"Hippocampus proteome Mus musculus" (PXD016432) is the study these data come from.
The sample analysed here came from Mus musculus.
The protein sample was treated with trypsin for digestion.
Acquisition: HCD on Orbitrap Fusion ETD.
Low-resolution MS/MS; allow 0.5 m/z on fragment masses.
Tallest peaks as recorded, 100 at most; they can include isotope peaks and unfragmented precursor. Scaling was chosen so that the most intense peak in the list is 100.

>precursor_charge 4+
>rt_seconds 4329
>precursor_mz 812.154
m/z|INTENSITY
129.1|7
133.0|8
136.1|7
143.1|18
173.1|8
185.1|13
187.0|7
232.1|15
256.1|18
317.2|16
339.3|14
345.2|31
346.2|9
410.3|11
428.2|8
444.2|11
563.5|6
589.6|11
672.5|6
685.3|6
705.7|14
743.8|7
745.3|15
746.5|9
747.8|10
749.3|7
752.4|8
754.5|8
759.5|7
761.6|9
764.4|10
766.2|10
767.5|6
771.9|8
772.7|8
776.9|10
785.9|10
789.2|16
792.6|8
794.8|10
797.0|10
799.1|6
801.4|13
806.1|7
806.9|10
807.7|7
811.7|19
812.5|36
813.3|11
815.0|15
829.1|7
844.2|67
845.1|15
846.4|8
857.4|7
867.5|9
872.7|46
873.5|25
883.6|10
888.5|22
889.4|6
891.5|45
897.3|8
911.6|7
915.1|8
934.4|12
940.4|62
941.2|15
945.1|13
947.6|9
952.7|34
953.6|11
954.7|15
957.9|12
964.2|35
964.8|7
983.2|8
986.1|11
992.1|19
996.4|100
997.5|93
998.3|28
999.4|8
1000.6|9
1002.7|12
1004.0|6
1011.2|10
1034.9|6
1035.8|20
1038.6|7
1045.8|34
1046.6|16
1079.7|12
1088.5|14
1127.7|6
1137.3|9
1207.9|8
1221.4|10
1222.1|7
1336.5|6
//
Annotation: y25^3 940.4 | b16^2 or y24^3 891.5 | y26^3 964.2 | b6^2 345.2 | y7 888.5 | b1 143.1 | b2 256.1 | y17^2 954.7 | y22^3 815.0 | y9 or b10 1088.5 | b3-H2O 339.3 | y6 801.4 | y19^2 or b20^2 1079.7 | b4-H2O 410.3 | y18^2 1011.2 | y14^2 797.0 | b4 428.2 | y16^2 897.3 | y1-H2O 129.1 | y20-H2O^2 1127.7 | y7 13C 889.4 | y24^2 1336.5
Proposed sequence: [Carbamyl]-VITAFNDGLNHLDSLKGTFASLSELHC[Carbamidomethyl]DK (0.75)
Measured neutral mass: 3244.587 Da